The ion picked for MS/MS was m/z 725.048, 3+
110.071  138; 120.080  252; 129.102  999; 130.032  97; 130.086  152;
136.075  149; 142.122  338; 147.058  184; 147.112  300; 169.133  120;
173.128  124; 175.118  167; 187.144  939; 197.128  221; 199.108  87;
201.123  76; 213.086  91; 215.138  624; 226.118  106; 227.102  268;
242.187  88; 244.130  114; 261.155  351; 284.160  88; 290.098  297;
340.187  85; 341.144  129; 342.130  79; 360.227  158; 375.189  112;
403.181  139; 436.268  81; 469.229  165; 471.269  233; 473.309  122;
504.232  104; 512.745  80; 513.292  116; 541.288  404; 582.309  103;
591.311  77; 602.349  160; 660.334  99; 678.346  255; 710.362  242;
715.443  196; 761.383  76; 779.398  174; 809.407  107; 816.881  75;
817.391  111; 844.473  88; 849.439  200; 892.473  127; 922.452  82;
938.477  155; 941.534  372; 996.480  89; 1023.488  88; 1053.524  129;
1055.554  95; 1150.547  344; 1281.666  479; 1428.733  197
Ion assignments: 120.080 (immonium F) | 129.102 (y1-H2O) | 130.086 (y1-NH3) | 147.112 (y1) | 187.144 (a2) | 197.128 (b2-H2O) | 199.108 (PE-CO internal) | 215.138 (b2) | 227.102 (PE internal) | 242.187 (LK internal) | 244.130 (y2-NH3) | 261.155 (y2) | 284.160 (b3-H2O) | 290.098 (SSD internal) | 340.187 (PEI internal) | 341.144 (PEN internal) | 360.227 (y3) | 403.181 (SSDL internal) | 469.229 (PEIE internal) | 471.269 (y8++) | 473.309 (y4) | 504.232 (b5) | 582.309 (PEIEI internal) | 602.349 (y5) | 715.443 (y6) | 844.473 (y7) | 892.473 (b8) | 941.534 (y8) | 1055.554 (y9) | 1281.666 (y11) | 1428.733 (y12)
Call: ITSSDLKFPENPEIEIVNK
Posterior probability: 99%
Mods: none; Formula: C97H157N23O33; Calculated mass: 2172.1314 Da; Explained intensity: 62%; Backbone bonds with an ion: 13 of 18; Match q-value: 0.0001; Order not fixed by the main ion series: I1-T2, S3-D5, L6-K7, P9-E10

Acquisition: Digestion of the proteins employed trypsin. The instrument was Orbitrap Exploris 480, and the fragmentation method was HCD.